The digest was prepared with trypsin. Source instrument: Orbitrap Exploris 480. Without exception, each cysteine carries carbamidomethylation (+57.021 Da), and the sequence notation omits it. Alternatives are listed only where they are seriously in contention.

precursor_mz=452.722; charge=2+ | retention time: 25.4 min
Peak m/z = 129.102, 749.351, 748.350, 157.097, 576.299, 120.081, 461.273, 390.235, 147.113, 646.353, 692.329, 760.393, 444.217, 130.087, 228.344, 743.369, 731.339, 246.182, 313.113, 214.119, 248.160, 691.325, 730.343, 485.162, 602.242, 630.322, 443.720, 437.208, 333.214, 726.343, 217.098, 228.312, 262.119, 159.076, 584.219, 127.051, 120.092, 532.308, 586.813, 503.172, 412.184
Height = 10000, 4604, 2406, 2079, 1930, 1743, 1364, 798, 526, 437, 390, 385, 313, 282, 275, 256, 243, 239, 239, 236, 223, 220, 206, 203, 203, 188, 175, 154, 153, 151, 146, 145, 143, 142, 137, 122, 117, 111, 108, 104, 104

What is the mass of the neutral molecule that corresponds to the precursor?
With 1.00728 as the proton mass, (m/z − 1.00728) × 2 = 903.429 Da.

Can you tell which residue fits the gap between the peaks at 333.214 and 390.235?
Gap: 57.021 | Match: glycine (G) | Residue mass: 57.021

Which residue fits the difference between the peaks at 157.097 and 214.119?
The residue matching the gap of 57.022 is glycine (G), residue mass 57.021.

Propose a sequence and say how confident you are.
GVGN(+0.98)DAGSVK (99%)

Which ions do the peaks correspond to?
m/z 129.102: a2
m/z 748.350: y8
m/z 157.097: b2
m/z 576.299: y6
m/z 461.273: y5
m/z 390.235: y4
m/z 147.113: y1
m/z 130.087: y1-17
m/z 246.182: y2
m/z 214.119: b3
m/z 691.325: y7
m/z 730.343: y8-18
m/z 443.720: precursor-18^2
m/z 333.214: y3

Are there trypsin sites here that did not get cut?
No missed sites.

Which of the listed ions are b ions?
b2 and b3.

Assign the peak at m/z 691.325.
Ion: y7. m/z: 691.325. Corresponds to the last 7 residues (NDAGSVK), charge 1+.

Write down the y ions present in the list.
y1, y2, y3, y4, y5, y6, y7 and y8.